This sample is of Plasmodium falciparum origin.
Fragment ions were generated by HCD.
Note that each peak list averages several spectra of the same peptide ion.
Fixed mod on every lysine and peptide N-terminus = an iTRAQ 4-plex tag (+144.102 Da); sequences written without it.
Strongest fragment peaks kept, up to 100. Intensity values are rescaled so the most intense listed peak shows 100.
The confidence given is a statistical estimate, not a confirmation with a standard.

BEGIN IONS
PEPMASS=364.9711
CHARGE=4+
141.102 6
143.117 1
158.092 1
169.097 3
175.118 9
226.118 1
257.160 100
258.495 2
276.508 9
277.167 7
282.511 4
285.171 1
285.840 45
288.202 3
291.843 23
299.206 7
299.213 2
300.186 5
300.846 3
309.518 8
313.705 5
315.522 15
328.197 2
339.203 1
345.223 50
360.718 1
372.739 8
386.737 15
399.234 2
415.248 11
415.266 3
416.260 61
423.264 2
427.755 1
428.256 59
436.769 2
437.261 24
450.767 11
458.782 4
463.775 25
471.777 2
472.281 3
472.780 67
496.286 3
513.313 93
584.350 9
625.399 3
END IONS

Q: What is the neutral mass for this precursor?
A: 1455.855 Da = 4 × (m/z − 1.00728).

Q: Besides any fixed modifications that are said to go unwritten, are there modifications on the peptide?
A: No, none to report.

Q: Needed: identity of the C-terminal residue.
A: Arginine, i.e. R.

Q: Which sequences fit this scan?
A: KAHFTAPAGLR [very high, 99%]

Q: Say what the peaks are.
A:
* 257.16 = y5^2
* 513.31 = y5
* 472.78 = b6^2
* 416.26 = y4
* 428.26 = b10^3
* 345.22 = y3
* 463.78 = b6-18^2
* 437.26 = b5^2
* 291.84 = b5^3
* 315.52 = b6^3
* 386.74 = b4^2
* 584.35 = y6
* 175.12 = y1
* 141.10 = AP-28 internal
* 169.10 = AP internal
* 496.29 = y5-17
* 625.40 = b3
* 288.20 = y2
* 399.23 = y4-17
* 328.20 = y3-17
* 158.09 = y1-17
* 226.12 = PAG internal
* 339.20 = PAGL internal

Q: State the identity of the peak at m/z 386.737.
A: Peak at m/z 386.737, assigned b4^2: the first 4 residues (KAHF), charge 2+.

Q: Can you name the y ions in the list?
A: y1, y2, y3, y4, y5 and y6.

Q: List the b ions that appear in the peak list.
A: b3, b4, b5, b6 and b10.